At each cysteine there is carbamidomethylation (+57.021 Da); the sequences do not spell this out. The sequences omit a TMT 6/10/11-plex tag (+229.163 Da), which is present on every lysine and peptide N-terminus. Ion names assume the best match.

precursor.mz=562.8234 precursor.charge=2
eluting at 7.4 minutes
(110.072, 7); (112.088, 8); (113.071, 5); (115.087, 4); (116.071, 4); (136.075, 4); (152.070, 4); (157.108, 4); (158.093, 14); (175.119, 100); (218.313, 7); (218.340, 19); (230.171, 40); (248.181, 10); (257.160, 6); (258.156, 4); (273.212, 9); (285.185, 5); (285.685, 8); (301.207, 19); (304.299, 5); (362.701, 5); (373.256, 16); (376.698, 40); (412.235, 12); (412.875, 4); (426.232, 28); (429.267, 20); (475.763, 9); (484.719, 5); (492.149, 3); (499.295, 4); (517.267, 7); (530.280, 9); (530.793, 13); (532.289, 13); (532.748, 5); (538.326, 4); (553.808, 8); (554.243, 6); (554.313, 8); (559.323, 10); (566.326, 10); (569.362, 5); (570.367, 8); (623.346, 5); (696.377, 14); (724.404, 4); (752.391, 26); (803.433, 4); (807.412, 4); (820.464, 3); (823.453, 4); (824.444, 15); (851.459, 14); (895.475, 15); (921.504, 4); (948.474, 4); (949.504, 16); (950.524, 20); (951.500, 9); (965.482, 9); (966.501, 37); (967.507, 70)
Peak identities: 110.072 is Imm-H | 112.088 is Imm-R-NH3 | 157.108 is y1-H2O | 158.093 is y1-NH3 | 175.119 is y1 | 230.171 is whole tag | 257.160 is y2-NH3 | 273.212 is a1 | 301.207 is b1 | 373.256 is y3 | 376.698 is b5 2+ | 412.235 is b2-NH3 | 426.232 is b6 2+ | 429.267 is b2 | 475.763 is b7 2+ | 538.326 is a3 | 554.313 is prec-NH3 2+ | 559.323 is y5 | 566.326 is b3 | 623.346 is b4 | 696.377 is y6 | 752.391 is b5 | 807.412 is y7-NH3 | 824.444 is y7 | 851.459 is b6 | 950.524 is b7
Peptide call: AQHGEVVR (prob. 98%)
Modified residues: only the fixed ones | Formula: C45[13C]4H82N15[15N]O14 | Calculated mass: 1123.6301 Da | Error: +1.9 ppm | Explained intensity: 57% | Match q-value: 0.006 | Stretches of unproven order: none

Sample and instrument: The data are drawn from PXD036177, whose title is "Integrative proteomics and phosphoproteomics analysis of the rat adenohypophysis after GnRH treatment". Sample from Rattus norvegicus. Sample details: material: adenohypophysis; multiplexed conditions: negative control and GnRH (gonadorelin) treated. The proteins were cleaved with trypsin. Spectra from Q Exactive HF, fragmentation method HCD.